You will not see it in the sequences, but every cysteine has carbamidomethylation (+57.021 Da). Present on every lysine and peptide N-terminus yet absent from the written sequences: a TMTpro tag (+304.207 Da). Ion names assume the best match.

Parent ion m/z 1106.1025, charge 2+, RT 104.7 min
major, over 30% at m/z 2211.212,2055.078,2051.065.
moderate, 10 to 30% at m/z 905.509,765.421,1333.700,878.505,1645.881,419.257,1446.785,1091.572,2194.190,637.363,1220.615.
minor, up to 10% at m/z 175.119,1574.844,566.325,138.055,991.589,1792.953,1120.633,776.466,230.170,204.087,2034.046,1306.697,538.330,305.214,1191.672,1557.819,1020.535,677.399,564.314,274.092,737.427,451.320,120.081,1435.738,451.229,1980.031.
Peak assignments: 175.119 y_1, 451.229 y_3, 564.314 y_4, 677.399 y_5, 776.466 y_6, 905.509 y_7, 1020.535 y_8, 1091.572 y_9, 1220.615 y_10, 1333.700 y_11, 1446.785 y_12, 1574.844 y_13, 1645.881 y_14, 1792.953 y_15, 419.257 b_1, 566.325 b_2, 637.363 b_3, 765.421 b_4, 878.505 b_5, 991.589 b_6, 1120.633 b_7, 1191.672 b_8, 1306.697 b_9, 1435.738 b_10, 1557.819 y_13-NH3, 538.330 a_2, 737.427 a_4, 120.081 immonium F, 305.214 cleaved tag
Proposed sequence: NFAQIIEADEVLLFER [99%]
Calculated mass: 2210.1908 Da; Matched intensity: 54%; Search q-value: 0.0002; Protein match: Ras-related GTP-binding protein A (Rraga, Q63486); Protein's organism: Rattus norvegicus

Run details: This one is from Rattus norvegicus. The sample: material: hippocampus; time: young adult (8 weeks old at start); tmt mix: ethanol gavage and water gavage rats; fraction: 23. Digestion enzyme: trypsin. The measurements were made on Q Exactive HF.